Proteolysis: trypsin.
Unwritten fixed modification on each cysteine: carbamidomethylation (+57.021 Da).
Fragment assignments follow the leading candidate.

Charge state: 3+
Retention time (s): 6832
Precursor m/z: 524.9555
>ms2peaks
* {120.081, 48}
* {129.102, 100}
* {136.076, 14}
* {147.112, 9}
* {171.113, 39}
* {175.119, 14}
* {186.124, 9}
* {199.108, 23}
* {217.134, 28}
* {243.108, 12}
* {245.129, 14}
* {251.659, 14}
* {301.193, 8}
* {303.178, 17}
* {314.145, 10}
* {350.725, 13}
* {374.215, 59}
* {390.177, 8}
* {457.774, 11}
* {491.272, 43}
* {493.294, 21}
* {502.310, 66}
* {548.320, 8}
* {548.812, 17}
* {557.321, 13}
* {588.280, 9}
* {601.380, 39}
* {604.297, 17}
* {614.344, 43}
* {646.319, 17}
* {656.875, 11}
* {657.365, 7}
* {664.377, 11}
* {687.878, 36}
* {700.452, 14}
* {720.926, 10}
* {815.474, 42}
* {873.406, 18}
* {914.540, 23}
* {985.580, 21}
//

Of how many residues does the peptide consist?
Residues: 15.

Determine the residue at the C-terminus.
Arginine, i.e. R.

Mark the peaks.
175.12,y1 +R
303.18,y3 +GA
374.22,y4 +A
502.31,y5 +K
251.66,y5++
601.38,y6 +V
301.19,y6++
700.45,y7 +V
350.73,y7++
815.47,y8 +D
914.54,y9 +V
457.77,y9++
985.58,y10 +A
493.29,y10++
557.32,y11++ +Q
614.34,y12++ +N
687.88,y13++ +F
491.27,y14+++ +P
199.11,b2 +TP
588.28,b5 +FNQ
873.41,b8 +AVD
548.32,y11-H2O++
548.81,y11-NH3++
171.11,a2
217.13,int. PF-CO
243.11,int. NQ
245.13,int. PF
314.15,int. NQA
390.18,int. FNQ
120.08,F immonium

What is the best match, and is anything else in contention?
#1 TPFNQAVDVVKAGAR, 99%